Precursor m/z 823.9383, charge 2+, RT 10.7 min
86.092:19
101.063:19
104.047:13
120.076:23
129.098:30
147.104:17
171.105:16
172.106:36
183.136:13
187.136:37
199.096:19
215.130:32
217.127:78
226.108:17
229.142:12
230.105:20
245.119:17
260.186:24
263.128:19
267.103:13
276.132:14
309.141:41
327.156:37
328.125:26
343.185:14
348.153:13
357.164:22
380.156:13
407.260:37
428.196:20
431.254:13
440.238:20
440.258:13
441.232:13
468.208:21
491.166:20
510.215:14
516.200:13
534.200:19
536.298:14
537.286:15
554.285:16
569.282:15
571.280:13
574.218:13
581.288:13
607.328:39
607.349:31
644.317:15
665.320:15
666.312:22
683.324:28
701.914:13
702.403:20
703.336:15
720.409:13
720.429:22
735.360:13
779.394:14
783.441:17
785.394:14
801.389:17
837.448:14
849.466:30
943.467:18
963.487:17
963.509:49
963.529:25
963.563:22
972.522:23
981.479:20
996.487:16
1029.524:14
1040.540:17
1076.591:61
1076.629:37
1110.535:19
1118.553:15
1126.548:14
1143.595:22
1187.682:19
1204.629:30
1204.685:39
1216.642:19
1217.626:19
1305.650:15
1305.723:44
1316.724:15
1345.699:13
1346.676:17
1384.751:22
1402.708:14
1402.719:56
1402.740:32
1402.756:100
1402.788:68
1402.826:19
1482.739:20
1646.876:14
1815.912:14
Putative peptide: MIPTQLNEIAEFLK, 0.99
Modifications: none
Formula: C75H123N17O22S
Theoretical neutral mass: 1645.8749 Da
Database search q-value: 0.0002
Annotated peaks: 1402.756 [y12] | 1076.591 [y9] | 963.509 [y8] | 1305.723 [y11] | 407.260 [y3] | 607.349 [y5] | 849.466 [y7] | 1204.629 [y10] | 720.429 [y6] | 1384.751 [y12-H2O] | 702.403 [y6-H2O] | 1482.739 [b13-H2O] | 1040.540 [b9] | 1646.876 [prec] | 536.298 [y4] | 571.280 [b5] | 348.153 [AEF internal]

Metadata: The sample: organism: Helicobacter pylori. Peptides were produced with trypsin as the protease.